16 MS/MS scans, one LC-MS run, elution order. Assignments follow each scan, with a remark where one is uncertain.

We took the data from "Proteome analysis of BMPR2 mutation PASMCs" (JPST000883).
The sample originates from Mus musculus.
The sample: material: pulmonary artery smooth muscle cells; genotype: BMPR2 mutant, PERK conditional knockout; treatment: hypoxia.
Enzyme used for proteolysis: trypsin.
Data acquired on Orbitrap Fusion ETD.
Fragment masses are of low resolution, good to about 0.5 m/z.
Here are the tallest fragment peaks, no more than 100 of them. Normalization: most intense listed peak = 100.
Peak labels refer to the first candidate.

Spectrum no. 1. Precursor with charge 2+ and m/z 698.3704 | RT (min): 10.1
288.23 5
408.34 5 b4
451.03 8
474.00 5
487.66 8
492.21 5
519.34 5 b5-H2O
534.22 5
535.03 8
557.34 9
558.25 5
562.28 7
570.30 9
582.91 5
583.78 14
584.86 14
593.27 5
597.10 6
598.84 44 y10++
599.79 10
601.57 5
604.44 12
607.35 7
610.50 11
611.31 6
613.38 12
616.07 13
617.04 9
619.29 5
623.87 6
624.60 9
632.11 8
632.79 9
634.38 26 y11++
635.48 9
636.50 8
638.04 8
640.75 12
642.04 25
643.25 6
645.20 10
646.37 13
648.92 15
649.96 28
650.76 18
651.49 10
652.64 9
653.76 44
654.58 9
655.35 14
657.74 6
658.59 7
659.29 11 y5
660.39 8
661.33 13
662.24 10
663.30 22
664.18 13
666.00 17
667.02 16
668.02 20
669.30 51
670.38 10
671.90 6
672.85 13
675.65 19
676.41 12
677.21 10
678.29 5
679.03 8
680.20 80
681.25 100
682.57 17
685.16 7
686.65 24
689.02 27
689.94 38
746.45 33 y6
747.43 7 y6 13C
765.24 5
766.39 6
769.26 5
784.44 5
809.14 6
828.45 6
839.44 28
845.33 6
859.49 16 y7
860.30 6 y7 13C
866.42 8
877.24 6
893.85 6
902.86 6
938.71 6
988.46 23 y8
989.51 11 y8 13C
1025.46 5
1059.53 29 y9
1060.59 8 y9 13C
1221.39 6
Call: KAHAELSQEVQR - near certain
Precursor error: -0.3 ppm; Share of listed intensity explained: 16%

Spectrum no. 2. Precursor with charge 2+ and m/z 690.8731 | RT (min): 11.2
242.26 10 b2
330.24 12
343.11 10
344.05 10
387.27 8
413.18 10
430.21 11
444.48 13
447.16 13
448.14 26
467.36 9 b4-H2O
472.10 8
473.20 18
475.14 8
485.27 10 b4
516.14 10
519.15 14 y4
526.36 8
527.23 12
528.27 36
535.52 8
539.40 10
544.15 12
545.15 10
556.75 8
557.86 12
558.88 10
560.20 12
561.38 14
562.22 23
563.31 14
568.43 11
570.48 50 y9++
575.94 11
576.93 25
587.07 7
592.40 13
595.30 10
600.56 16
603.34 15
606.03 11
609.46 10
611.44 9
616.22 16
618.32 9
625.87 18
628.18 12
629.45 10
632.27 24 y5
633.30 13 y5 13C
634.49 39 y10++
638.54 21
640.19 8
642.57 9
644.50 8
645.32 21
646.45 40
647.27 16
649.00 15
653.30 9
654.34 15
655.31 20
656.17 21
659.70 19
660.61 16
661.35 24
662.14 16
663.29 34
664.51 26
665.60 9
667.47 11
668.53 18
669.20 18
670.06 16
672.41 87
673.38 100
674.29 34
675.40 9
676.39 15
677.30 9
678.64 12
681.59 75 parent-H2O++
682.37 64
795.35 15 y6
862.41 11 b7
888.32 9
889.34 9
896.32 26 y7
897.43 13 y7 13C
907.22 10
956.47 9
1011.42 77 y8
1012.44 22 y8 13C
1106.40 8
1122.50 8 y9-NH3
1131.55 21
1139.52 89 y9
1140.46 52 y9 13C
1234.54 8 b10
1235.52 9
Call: LKKDTYLENEK - near certain
Precursor error: +1.4 ppm; Share of listed intensity explained: 29%; Protein's organism: Mus musculus

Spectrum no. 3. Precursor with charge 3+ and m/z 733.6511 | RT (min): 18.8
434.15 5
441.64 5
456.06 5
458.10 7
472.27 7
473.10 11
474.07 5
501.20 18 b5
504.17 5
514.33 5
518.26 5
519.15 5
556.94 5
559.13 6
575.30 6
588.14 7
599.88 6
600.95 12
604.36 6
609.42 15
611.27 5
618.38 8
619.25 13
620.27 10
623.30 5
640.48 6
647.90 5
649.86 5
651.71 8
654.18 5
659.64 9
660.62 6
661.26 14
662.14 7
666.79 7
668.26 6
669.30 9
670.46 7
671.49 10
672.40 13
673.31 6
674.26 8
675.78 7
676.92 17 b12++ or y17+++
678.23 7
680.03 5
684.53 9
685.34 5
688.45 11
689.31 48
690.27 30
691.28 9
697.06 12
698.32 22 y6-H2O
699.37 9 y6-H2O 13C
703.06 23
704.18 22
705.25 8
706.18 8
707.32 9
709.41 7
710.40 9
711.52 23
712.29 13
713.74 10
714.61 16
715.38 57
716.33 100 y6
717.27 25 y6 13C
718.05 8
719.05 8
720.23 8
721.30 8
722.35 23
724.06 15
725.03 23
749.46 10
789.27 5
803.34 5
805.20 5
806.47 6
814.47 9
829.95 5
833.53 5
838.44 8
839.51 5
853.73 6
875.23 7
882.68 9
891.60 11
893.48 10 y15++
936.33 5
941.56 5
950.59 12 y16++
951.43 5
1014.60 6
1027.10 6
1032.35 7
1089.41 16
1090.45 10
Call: GNKNSYLSQEAC[Carbamidomethyl]MQHC[Carbamidomethyl]SGK - near certain
Precursor error: +0.5 ppm; Share of listed intensity explained: 19%; Protein's organism: Mus musculus

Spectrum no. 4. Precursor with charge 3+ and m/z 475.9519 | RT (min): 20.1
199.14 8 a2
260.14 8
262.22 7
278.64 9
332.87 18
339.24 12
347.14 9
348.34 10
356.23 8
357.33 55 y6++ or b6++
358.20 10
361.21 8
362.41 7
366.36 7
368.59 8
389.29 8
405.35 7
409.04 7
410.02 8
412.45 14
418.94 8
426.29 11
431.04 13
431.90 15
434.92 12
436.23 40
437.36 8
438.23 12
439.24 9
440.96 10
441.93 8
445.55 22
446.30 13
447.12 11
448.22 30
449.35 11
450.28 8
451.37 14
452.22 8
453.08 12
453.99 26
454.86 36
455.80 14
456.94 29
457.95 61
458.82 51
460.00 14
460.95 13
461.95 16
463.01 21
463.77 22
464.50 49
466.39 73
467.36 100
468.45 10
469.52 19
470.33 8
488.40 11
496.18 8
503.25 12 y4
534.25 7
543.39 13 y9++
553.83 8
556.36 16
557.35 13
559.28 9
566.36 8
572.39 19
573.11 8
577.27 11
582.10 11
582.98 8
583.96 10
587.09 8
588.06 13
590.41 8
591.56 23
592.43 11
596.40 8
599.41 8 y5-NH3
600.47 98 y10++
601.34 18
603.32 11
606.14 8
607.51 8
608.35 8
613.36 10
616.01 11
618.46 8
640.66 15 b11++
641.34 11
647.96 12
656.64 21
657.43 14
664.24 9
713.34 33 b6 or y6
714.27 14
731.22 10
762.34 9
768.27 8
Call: ILNTRDPIVKEK - toss-up

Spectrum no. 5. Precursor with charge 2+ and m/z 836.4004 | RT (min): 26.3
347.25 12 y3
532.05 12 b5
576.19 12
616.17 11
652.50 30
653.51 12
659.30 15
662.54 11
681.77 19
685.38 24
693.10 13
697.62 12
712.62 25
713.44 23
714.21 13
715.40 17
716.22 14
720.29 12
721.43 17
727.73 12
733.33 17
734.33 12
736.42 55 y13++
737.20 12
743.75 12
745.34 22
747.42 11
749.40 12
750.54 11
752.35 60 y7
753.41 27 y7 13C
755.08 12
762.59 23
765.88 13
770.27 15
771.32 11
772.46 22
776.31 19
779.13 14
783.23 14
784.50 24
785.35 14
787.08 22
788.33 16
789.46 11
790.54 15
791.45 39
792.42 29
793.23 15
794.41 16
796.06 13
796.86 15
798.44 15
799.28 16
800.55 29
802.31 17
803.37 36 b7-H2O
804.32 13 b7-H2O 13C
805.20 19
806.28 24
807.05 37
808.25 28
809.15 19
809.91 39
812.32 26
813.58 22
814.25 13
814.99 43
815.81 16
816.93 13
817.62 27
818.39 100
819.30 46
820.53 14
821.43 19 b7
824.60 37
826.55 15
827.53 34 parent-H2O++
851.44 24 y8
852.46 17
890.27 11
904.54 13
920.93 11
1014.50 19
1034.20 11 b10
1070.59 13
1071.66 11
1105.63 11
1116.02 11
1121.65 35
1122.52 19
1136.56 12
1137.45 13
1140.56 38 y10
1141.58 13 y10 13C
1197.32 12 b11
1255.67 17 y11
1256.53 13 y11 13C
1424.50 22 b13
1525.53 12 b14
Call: SLSEDC[Carbamidomethyl]EVGGYKVTK - near certain
Precursor error: +2.4 ppm; Share of listed intensity explained: 21%; Protein's organism: Mus musculus

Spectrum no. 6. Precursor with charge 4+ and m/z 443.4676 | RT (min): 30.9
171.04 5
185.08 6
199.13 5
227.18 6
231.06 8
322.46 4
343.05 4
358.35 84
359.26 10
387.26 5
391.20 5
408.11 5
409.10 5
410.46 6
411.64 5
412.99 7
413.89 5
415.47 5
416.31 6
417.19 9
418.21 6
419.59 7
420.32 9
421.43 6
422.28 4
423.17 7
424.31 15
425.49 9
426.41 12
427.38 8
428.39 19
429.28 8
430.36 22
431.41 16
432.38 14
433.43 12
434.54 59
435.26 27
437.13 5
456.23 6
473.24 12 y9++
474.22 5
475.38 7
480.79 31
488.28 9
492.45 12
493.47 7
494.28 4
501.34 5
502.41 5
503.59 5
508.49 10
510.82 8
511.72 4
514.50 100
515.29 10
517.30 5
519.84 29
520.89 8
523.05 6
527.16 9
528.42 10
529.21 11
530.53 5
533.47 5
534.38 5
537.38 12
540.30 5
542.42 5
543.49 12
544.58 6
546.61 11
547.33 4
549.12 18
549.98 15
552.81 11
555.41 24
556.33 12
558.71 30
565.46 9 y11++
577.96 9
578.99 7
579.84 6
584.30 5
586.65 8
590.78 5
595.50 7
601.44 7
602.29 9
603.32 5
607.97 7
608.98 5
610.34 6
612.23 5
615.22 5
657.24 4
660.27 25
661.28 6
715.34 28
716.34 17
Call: DGGEALVSPDGTVTEAPR - likely

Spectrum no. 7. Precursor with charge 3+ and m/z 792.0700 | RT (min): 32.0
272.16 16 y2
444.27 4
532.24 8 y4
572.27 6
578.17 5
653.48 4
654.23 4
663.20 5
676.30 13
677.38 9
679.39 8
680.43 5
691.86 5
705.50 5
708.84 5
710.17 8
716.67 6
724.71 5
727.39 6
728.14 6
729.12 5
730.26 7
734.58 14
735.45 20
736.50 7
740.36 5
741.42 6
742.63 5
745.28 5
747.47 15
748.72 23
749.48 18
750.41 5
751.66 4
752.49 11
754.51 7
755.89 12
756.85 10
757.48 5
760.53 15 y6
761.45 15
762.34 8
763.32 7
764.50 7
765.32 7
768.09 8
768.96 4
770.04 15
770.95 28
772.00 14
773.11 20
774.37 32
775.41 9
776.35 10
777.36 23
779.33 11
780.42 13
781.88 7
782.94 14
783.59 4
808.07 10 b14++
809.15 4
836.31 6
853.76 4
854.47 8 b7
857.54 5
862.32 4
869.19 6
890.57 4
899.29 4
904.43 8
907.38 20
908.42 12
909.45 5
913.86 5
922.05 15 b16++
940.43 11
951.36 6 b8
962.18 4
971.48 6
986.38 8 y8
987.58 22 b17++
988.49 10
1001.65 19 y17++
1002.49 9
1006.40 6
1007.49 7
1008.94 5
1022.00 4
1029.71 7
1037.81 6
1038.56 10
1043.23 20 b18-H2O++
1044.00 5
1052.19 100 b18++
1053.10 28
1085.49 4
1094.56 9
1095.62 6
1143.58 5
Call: ESRPQQQPPALRPEVEMEPR - near certain
Precursor error: +0.9 ppm; Share of listed intensity explained: 24%

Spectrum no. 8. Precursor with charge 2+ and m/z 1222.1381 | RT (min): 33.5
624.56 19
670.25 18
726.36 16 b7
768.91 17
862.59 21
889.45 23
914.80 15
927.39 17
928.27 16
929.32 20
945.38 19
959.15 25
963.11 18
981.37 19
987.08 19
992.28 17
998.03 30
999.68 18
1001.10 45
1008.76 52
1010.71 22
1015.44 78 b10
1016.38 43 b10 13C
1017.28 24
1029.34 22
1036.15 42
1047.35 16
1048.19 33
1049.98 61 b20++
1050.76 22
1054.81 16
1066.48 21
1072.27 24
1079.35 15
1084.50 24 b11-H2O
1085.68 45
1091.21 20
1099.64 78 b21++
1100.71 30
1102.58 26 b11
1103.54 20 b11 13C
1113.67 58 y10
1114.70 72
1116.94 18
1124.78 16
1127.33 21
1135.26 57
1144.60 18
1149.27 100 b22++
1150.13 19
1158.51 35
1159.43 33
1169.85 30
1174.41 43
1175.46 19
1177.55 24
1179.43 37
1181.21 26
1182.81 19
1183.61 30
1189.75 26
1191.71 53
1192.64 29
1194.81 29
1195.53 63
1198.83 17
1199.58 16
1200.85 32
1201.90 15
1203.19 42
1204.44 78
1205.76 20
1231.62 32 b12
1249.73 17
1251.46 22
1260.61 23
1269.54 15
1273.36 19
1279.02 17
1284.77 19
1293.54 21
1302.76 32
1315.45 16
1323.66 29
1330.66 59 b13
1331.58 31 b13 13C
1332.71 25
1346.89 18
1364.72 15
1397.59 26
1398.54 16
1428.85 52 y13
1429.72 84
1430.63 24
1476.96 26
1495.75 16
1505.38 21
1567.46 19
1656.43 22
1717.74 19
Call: VSTVTTHSSDSEVPSRVTEVVVK - near certain
Precursor error: +0.6 ppm; Share of listed intensity explained: 23%; Protein's organism: Mus musculus

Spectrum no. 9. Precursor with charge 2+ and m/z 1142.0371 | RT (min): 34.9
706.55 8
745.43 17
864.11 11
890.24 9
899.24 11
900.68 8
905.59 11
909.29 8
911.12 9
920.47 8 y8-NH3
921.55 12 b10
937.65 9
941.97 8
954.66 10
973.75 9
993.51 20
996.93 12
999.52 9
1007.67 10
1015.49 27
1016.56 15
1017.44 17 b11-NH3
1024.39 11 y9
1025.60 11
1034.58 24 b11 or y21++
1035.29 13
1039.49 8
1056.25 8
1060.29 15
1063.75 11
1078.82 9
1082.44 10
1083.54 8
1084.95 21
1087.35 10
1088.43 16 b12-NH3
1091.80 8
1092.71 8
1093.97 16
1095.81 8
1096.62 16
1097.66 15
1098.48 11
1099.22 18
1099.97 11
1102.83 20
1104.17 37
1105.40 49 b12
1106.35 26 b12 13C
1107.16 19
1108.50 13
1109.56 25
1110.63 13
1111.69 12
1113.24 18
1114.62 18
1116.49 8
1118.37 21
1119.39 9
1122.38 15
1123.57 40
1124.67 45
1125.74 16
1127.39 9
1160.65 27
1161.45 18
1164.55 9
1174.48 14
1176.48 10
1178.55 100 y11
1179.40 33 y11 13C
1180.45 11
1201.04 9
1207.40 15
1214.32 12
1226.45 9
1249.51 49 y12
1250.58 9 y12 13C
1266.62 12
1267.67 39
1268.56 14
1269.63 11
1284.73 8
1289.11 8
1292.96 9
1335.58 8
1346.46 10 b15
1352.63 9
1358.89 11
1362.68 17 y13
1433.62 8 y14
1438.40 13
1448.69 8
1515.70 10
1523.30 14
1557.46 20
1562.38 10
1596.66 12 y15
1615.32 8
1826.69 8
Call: NTGGKGGDYALAPGSQSSEMSLR - very likely
Precursor error: -0.0 ppm; Share of listed intensity explained: 26%

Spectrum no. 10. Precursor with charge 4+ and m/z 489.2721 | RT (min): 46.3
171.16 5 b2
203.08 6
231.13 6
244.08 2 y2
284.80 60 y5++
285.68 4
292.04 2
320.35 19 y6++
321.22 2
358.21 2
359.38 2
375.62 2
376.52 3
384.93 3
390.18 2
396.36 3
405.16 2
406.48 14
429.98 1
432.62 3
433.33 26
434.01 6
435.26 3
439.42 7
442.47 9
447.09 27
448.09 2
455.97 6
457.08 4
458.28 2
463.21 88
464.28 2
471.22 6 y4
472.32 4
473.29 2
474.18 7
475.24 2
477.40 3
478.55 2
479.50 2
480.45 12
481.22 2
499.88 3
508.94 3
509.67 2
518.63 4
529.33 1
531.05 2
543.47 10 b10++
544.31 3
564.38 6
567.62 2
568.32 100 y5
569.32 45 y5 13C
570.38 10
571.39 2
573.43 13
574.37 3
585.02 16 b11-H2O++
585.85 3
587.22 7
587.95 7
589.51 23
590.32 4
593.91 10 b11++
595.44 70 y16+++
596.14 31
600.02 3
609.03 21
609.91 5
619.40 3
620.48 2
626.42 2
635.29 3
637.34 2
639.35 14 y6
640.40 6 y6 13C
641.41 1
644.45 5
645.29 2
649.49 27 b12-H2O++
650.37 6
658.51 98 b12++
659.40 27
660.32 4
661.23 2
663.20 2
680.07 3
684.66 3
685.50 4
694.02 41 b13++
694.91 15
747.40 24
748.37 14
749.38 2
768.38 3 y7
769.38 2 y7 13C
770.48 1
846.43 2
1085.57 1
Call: VAPEEHPVLLTEAPLNPK - likely or VAPDEHPILLTEAPLNPK - long shot
Another sequence also explains some of the peaks.

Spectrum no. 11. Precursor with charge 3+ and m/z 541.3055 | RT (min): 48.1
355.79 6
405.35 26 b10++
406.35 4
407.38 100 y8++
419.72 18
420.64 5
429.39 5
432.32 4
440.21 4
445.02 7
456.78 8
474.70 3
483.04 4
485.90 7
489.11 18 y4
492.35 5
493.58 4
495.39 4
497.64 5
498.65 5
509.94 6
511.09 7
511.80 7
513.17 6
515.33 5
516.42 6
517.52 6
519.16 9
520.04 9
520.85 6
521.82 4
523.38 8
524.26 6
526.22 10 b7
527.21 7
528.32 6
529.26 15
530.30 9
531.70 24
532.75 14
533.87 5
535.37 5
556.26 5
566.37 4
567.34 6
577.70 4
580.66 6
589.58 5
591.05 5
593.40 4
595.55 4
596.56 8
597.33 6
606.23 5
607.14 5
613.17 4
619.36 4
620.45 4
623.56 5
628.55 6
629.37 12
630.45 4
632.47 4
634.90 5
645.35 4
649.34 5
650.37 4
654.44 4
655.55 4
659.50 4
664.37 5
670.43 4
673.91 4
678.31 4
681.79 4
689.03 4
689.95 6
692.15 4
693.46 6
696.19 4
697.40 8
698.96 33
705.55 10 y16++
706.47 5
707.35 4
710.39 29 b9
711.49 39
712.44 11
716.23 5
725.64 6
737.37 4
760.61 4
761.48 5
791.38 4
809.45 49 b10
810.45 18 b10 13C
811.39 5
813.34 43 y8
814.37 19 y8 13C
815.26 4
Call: LVAGGAGLAVPGGLGEQR - near certain
Precursor error: -0.1 ppm; Share of listed intensity explained: 35%; Protein's organism: Mus musculus

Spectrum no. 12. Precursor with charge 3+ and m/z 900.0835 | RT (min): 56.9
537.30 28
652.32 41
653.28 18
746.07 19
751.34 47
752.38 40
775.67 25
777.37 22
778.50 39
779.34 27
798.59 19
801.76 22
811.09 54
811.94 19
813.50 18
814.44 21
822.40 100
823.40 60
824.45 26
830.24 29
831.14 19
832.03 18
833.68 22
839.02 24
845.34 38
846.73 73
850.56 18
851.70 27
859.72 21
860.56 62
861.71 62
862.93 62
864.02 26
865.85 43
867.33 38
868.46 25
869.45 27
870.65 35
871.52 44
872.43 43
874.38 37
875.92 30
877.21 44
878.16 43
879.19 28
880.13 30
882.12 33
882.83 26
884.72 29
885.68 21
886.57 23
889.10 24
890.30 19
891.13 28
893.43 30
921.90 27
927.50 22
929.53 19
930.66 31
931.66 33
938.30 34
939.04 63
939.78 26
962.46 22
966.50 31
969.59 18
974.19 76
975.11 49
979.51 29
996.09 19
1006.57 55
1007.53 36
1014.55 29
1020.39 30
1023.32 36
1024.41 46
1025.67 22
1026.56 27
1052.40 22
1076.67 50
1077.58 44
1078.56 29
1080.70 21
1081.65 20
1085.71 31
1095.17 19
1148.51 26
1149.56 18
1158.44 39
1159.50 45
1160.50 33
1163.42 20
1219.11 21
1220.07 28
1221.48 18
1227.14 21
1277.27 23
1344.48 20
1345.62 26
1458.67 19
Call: no confident match

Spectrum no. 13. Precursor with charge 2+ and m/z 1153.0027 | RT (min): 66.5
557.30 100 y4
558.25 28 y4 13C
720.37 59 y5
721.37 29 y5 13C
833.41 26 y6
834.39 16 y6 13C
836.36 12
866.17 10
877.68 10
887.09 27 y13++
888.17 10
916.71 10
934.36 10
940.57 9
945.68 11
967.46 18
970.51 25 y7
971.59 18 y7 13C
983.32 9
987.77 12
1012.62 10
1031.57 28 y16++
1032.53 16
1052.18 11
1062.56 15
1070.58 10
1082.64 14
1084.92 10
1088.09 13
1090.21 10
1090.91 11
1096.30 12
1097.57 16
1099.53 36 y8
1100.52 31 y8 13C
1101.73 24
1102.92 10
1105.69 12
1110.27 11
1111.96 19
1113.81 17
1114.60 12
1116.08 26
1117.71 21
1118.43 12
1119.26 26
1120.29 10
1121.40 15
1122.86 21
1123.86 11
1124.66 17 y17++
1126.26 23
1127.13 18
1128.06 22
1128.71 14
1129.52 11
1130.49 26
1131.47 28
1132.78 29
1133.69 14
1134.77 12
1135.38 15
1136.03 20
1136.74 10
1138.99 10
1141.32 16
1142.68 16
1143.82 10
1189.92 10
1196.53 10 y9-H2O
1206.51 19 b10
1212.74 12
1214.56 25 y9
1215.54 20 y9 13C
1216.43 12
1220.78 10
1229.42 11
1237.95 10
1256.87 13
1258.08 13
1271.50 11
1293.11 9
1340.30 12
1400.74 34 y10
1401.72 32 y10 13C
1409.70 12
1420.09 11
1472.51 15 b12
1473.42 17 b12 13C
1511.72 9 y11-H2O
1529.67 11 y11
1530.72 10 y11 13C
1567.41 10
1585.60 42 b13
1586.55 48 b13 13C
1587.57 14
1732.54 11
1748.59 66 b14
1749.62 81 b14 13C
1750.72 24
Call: GWSSDENEWDEHLYPVWR - near certain
Precursor error: +1.6 ppm; Share of listed intensity explained: 47%; Protein's organism: Mus musculus

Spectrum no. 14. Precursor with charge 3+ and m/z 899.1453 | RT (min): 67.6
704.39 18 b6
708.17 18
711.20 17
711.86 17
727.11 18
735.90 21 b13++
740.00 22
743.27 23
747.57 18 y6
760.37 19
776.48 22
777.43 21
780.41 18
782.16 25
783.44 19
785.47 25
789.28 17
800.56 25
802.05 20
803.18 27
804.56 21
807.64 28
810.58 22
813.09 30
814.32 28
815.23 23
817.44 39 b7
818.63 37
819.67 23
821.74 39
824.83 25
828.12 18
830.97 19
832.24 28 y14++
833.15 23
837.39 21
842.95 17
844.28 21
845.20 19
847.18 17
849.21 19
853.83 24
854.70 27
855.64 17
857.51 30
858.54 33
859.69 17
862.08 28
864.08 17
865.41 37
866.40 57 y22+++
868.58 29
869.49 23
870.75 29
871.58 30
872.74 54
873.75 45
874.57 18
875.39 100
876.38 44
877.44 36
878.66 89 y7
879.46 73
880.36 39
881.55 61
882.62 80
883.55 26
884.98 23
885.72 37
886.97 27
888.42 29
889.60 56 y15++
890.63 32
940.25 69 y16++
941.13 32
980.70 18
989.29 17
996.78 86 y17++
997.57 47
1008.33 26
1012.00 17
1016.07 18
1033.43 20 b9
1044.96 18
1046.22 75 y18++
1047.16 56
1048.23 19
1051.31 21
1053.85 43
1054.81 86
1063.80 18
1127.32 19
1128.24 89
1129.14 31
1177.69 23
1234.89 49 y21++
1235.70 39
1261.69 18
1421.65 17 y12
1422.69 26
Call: VKDVYVITDQIPVFVTMSQKNDR - near certain
Precursor error: +3.3 ppm; Share of listed intensity explained: 20%; Protein's organism: Mus musculus

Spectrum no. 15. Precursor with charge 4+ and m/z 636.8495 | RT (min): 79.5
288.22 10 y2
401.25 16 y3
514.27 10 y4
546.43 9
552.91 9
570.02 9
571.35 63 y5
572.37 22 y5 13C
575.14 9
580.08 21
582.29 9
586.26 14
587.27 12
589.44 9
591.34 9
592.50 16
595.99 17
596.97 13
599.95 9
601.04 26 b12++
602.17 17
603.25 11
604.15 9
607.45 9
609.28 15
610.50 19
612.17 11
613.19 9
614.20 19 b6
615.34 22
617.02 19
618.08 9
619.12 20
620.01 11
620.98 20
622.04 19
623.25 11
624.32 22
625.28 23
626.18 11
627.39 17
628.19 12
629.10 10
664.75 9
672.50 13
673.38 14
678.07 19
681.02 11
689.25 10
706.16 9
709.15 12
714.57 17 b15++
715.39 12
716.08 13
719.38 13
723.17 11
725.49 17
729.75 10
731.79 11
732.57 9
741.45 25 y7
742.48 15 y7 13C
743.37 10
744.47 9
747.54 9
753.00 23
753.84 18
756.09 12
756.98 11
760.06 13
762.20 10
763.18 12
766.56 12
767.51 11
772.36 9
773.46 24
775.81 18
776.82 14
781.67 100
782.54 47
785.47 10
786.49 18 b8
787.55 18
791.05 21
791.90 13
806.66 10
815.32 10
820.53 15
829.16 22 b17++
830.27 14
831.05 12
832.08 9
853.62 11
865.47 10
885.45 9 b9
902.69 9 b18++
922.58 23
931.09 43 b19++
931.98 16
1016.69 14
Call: TGVKDLTAVSNNAGVDNFGLGLLLR - near certain
Precursor error: -0.7 ppm; Share of listed intensity explained: 21%; Protein's organism: Mus musculus

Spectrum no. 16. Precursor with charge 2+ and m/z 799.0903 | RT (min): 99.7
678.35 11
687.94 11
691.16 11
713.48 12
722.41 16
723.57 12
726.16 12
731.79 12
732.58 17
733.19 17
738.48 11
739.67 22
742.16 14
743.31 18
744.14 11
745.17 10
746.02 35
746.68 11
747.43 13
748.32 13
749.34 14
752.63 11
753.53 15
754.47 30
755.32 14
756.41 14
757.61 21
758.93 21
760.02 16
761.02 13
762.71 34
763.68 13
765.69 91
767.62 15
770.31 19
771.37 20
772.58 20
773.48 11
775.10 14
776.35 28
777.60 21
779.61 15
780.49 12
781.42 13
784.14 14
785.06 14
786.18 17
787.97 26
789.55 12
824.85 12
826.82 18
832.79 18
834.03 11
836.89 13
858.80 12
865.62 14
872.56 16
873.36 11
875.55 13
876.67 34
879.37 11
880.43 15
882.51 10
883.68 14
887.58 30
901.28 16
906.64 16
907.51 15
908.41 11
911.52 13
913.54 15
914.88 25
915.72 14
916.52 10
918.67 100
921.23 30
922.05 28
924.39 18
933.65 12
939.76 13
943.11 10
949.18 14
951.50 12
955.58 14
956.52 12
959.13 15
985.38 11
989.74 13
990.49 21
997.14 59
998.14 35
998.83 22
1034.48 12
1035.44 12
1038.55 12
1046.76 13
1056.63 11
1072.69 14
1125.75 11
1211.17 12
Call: no peptide assigned